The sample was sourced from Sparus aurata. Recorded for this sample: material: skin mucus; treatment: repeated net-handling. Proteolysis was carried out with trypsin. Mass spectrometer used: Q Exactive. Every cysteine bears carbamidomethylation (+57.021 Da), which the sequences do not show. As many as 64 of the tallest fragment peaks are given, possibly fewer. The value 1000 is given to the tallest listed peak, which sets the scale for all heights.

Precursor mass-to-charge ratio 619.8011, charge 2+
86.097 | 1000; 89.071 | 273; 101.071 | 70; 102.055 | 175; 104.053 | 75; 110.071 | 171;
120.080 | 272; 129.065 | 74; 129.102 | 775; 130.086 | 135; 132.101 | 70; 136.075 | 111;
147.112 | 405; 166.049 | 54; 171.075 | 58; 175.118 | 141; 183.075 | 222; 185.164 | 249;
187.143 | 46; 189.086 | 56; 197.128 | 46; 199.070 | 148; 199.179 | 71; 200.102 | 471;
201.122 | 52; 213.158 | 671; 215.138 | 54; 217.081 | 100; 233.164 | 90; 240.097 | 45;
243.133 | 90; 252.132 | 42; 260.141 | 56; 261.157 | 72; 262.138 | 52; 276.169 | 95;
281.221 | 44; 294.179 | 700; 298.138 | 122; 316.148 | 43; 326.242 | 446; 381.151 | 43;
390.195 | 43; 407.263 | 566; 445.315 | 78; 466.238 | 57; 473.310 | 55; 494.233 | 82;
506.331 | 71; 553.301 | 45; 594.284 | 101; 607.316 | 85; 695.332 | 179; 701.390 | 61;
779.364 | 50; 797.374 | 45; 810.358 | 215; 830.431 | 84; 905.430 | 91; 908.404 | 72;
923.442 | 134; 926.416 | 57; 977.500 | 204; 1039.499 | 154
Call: ESVLDTGFQDK (0.99)
Modifications: none | Monoisotopic mass: 1237.5826 Da | Precursor mass error: +4.0 ppm | Matched intensity: 39% | Backbone bonds with an ion: 8 of 10 | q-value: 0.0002 | Species: Sparus aurata | Residues the ladder does not order: E1-S2, G7-F8
Marked peaks: 147.112: y1, 262.138: y2, 390.195: y3, 594.284: y5, 695.332: y6, 810.358: y7, 923.442: y8, 217.081: b2, 316.148: b3, 129.102: y1-H2O, 130.086: y1-NH3, 905.430: y8-H2O, 199.070: b2-H2O, 298.138: b3-H2O, 102.055: a1, 189.086: a2, 86.097: immonium L/I, 101.071: immonium Q, 120.080: immonium F